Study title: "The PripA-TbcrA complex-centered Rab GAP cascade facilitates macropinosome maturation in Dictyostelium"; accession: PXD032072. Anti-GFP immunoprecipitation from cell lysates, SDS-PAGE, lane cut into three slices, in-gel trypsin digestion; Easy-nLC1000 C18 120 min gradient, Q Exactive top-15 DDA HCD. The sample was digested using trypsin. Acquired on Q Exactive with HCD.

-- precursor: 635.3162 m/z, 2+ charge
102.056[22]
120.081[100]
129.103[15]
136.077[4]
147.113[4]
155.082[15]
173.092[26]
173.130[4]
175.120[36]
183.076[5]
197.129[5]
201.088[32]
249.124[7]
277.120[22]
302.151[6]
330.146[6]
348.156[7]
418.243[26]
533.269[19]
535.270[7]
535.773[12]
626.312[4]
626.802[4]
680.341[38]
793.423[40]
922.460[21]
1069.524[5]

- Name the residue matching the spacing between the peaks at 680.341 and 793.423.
  Observed 113.082, residue mass 113.084, matched to leucine or isoleucine (L/I).

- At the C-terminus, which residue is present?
  Arginine, symbol R.

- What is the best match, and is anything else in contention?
  EAFELFDKDR - confident, 99%

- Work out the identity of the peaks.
  102.056 → a1
120.081 → imm F
173.092 → a2
175.120 → y1
183.076 → b2-H2O
201.088 → b2
249.124 → int FE-CO
277.120 → int FE
330.146 → b3-H2O
348.156 → b3
418.243 → y3
533.269 → y4
535.270 → y8 2+
626.312 → p-H2O 2+
626.802 → p-NH3 2+
680.341 → y5
793.423 → y6
922.460 → y7
1069.524 → y8

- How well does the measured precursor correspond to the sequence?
  The error is +11.1 ppm, given a calculated m/z of 635.3091.

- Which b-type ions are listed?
  b2 and b3.

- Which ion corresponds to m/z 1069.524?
  Identity of m/z 1069.524: y8 - the last 8 residues (FELFDKDR), charge 1+.